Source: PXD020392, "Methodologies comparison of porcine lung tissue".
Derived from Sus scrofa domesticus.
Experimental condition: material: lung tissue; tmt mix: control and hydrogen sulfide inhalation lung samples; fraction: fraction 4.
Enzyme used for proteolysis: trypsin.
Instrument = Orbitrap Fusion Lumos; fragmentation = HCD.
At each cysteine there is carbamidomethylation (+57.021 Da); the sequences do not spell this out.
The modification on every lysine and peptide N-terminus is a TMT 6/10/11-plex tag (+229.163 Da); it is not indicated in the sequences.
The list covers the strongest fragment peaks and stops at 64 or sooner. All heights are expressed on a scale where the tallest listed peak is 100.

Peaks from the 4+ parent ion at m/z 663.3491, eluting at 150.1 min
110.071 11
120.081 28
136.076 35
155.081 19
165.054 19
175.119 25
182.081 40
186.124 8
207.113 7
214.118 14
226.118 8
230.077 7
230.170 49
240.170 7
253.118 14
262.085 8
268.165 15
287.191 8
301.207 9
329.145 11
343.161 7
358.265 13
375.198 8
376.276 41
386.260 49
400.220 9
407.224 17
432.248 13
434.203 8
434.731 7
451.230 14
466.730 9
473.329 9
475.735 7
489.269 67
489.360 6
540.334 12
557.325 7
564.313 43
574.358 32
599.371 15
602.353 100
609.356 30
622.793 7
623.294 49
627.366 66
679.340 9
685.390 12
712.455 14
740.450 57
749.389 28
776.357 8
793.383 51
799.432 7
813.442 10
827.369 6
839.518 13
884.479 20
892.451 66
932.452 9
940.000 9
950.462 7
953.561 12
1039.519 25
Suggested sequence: GVPGSIVNVSSMVSHVTYP(ox)GLAAY (prob. 75%); GVPGSIVNVSSM(ox)VSHVTYPGLAAY (prob. 15%)
Peak labels, assuming the first: {"110.071": "imm H", "136.076": "imm Y", "182.081": "y1", "230.170": "cleaved tag", "253.118": "y2", "287.191": "b1", "358.265": "a2", "386.260": "b2", "400.220": "VNVS internal", "540.334": "b4", "599.371": "a5", "609.356": "b5-18", "627.366": "b5", "712.455": "a6", "740.450": "b6", "839.518": "b7", "953.561": "b8"}